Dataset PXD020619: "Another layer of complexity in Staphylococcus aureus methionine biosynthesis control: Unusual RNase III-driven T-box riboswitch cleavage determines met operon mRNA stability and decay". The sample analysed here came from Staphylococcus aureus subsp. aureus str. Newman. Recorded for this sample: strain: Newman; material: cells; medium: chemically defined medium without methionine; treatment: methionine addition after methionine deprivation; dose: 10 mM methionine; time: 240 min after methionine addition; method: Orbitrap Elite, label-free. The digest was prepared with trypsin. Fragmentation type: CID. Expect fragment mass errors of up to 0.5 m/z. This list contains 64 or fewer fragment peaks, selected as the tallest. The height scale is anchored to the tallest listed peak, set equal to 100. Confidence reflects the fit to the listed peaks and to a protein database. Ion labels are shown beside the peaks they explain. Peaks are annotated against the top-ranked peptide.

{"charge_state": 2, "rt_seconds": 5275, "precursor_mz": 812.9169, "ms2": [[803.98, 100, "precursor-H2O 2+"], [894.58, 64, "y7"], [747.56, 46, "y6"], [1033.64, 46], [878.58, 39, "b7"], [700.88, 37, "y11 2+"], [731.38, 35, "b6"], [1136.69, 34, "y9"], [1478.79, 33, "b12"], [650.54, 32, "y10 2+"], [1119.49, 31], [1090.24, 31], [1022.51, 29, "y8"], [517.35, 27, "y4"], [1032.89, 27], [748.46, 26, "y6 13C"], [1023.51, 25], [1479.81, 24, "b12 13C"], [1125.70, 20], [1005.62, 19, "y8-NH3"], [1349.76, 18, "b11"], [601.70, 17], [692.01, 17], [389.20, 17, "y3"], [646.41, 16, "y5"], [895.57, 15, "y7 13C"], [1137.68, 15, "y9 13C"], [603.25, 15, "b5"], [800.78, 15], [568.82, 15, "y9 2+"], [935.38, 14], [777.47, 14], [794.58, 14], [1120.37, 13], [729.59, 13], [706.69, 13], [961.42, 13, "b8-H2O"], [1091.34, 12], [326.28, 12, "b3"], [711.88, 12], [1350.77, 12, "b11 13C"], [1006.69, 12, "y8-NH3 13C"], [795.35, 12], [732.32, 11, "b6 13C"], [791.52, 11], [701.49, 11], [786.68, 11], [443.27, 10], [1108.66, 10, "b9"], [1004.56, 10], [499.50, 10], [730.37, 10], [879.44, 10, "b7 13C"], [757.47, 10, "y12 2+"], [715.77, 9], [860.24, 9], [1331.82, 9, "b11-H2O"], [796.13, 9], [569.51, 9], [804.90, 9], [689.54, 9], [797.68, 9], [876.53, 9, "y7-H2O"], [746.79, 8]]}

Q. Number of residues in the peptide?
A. It contains 13 residues.

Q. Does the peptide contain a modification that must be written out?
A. Yes, it has cyclisation to pyroglutamate on the N-terminus.

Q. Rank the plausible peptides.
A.
- (pyro)-QLTYNQFTEKLEK (secure, 99%)

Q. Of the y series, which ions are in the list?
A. y3, y4, y5, y6, y7, y8, y9, y10, y11 and y12.

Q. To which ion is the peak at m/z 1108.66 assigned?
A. m/z 1108.66 is identified as b9, representing the first 9 residues (QLTYNQFTE), charge 1+.

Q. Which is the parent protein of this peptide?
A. ATP-dependent zinc metalloprotease FtsH (ftsH, A0A0H3KEJ6), residues 34 to 46.